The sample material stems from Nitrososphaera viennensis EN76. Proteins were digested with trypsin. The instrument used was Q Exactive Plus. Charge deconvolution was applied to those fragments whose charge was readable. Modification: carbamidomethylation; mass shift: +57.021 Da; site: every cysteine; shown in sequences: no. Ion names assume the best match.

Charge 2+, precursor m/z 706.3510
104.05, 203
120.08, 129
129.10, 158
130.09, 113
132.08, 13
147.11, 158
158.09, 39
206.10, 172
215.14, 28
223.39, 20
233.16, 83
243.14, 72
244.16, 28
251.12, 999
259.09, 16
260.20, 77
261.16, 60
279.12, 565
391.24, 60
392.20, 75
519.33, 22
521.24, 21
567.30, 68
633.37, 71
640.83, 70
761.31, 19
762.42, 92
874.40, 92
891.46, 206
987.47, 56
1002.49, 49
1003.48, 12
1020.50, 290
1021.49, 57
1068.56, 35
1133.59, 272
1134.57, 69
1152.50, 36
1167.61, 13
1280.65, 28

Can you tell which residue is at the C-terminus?
Lysine, K.

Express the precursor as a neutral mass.
By the relation M = (m/z − 1.00728) × 2, M is 1410.687 Da.

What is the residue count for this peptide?
11 amino acid residues.

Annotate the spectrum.
y1 (147.11), y2 (260.20), y3 (391.24), y4 (519.33), y5 (633.37), y6 (762.42), y7 (891.46), y8 (1020.50), y9 (1133.59), y9 2+ (567.30), y10 (1280.65), y10 2+ (640.83), b2 (279.12), b3 (392.20), b4 (521.24), b9 (1152.50), y1-H2O (129.10), y1-NH3 (130.09), y8-H2O (1002.49), y8-NH3 (1003.48), b6-H2O (761.31), a2 (251.12), LE-CO internal (215.14), FL-CO internal (233.16), LE internal (243.14), EE internal (259.09), FL internal (261.16), M immonium (104.05), F immonium (120.08)

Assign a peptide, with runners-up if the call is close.
1. MFLEEENKMLK (confidence 99%)

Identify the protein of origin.
Archaeal thermosome (thsA, A0A060HVX6), residues 271 to 281.